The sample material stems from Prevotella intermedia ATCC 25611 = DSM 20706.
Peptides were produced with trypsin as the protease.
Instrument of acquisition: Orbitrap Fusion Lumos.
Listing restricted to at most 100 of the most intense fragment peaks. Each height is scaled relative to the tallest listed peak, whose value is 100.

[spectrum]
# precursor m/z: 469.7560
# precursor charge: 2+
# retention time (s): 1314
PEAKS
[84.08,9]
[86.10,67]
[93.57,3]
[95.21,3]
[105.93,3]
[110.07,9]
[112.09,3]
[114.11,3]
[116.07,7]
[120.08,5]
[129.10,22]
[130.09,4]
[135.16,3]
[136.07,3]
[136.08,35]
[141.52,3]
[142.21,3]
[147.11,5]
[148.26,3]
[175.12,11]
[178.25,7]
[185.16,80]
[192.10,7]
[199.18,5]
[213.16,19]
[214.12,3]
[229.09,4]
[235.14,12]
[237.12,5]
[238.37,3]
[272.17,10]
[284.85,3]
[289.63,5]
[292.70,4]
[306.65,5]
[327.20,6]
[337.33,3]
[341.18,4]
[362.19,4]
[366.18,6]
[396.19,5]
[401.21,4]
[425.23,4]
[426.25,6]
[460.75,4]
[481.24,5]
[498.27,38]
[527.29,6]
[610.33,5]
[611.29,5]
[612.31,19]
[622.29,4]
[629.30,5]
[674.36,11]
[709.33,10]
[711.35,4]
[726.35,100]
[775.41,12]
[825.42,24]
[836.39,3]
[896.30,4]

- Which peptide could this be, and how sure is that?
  {"IVNNPERP": "99%"}

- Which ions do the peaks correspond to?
  86.10 immonium L/I | 112.09 immonium R-NH3 | 116.07 y1 | 185.16 a2 | 213.16 b2 | 214.12 internal VN | 229.09 internal NN | 272.17 y2 | 327.20 b3 | 401.21 y3 | 460.75 precursor-H2O++ | 481.24 y4-NH3 | 498.27 y4 | 612.31 y5 | 709.33 y6-NH3 | 726.35 y6 | 825.42 y7